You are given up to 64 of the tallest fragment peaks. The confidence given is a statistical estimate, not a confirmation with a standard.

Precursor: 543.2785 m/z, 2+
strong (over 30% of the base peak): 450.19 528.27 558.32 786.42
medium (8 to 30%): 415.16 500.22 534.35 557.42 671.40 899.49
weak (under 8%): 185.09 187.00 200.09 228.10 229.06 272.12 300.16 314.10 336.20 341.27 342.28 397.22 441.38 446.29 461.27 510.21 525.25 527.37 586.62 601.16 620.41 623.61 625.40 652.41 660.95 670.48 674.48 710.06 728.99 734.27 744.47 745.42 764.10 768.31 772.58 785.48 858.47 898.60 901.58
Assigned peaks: {"461.27": "y3", "558.32": "y4", "671.40": "y5", "786.42": "y6", "899.49": "y7", "450.19": "y7++", "300.16": "b3", "415.16": "b4", "528.27": "b5", "901.58": "b8", "441.38": "y7-H2O++", "397.22": "b4-H2O", "510.21": "b5-H2O", "500.22": "a5", "534.35": "parent-H2O++"}
Possible identities:
  ADIDLPFER(+10) - 99%
PTMs: a heavy SILAC label on R9
Molecular formula: C42[13C]6H74N8[15N]4O16
Calculated mass: 1084.5428 Da
Matched intensity: 81%
Backbone bonds with an ion: 6 of 8
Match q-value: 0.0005
Source protein: Flotillin-like protein FloA (floA, A6QHB6)
Precursor neutral mass: 1084.542 Da

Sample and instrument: Sample species: Staphylococcus aureus subsp. aureus str. Newman. Sample conditions: strain: Newman; material: cells; medium: chemically defined medium without methionine; treatment: methionine addition after methionine deprivation; dose: 10 mM methionine. Enzymatic digestion was performed using trypsin. MS2 resolution: low (0.5 m/z tolerance).